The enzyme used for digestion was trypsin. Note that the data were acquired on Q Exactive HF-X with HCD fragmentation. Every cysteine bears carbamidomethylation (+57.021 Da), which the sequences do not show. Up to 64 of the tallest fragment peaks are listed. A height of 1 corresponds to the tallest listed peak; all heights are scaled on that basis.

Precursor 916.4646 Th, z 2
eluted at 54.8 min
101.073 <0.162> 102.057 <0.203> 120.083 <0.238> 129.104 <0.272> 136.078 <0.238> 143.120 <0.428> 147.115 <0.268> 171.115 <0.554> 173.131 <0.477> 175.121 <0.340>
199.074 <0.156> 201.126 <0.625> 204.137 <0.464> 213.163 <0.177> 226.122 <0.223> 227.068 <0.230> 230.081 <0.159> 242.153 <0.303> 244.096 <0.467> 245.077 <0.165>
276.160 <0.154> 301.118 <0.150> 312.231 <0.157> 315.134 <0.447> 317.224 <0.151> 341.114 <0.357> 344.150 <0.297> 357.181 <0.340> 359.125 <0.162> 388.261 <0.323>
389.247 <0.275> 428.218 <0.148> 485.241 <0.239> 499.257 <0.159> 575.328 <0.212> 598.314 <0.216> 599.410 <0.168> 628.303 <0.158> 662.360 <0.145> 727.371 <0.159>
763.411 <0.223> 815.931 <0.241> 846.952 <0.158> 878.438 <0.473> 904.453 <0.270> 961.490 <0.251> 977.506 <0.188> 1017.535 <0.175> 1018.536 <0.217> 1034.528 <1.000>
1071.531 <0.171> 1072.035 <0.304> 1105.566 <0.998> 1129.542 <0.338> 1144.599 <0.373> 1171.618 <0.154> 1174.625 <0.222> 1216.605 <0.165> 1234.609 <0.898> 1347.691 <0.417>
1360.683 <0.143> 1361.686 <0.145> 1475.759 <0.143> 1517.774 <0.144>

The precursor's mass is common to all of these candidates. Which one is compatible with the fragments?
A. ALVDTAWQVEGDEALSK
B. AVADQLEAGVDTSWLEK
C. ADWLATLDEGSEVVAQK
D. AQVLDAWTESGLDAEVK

AVADQLEAGVDTSWLEK, choice B. b and y ions with a match: 1 for A, 18 for B, 1 for C and 3 for D.

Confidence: 90%
Interpreted peaks: 147.115 = y1, 276.160 = y2, 389.247 = y3, 575.328 = y4, 662.360 = y5, 763.411 = y6, 878.438 = y7, 977.506 = y8, 1034.528 = y9, 1105.566 = y10, 1234.609 = y11, 1347.691 = y12, 1475.759 = y13, 171.115 = b2, 242.153 = b3, 357.181 = b4, 485.241 = b5, 727.371 = b7, 129.104 = y1-H2O, 1216.605 = y11-H2O, 143.120 = a2, 244.096 = int. DQ, 315.134 = int. ADQ, 428.218 = int. ADQL, 101.073 = imm(Q), 102.057 = imm(E)